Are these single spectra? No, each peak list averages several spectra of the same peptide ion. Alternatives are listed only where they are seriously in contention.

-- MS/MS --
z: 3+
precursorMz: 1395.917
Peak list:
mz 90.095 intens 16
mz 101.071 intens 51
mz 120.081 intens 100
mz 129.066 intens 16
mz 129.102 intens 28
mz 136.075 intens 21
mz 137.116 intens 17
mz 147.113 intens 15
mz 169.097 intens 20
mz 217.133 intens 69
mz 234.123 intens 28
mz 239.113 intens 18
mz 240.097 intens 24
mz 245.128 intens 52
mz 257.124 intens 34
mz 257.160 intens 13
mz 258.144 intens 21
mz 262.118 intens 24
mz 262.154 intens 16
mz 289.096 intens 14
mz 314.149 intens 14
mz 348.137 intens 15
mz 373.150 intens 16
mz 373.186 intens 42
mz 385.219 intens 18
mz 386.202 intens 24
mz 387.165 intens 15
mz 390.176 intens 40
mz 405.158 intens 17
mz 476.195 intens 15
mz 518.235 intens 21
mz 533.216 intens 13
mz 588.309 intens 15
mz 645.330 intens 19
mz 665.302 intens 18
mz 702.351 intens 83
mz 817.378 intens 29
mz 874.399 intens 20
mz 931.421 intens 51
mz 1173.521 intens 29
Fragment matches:
147.11 y1 +K
588.31 y5
645.33 y6 +G
702.35 y7 +G
817.38 y8 +N[Deamidated]
874.40 y9 +G
931.42 y10 +G
1173.52 y13 +GGQ
262.12 b2 +NF
390.18 b3 +Q
518.24 b4 +Q
665.30 b5 +F
129.10 y1-H2O
257.16 y2-H2O
258.14 y2-NH3
385.22 y3-H2O
386.20 y3-NH3
373.15 b3-NH3
234.12 a2
217.13 internal PF-CO
245.13 internal PF
257.12 internal QQ
289.10 internal C[Carbamidomethyl]Q
314.15 internal GQQ
348.14 internal PFC
373.19 internal PFQ
405.16 internal PFC[Carbamidomethyl]
476.20 internal PFCQ
533.22 internal PFC[Carbamidomethyl]Q
101.07 imm(Q)
120.08 imm(F)
ID: NFQQFFGDDSPFCQEGSPFQSSPFC[Carbamidomethyl]QGGQGGN[Deamidated]GGGQQQK (0.90)
PTMs: carbamidomethylation on C25 and deamidation on N32
Source protein: Periplasmic serine endoprotease DegP (degP, P0C0V0)
Protein's organism: Escherichia coli

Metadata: Species of origin: Escherichia coli. The peptide ions were fragmented by HCD.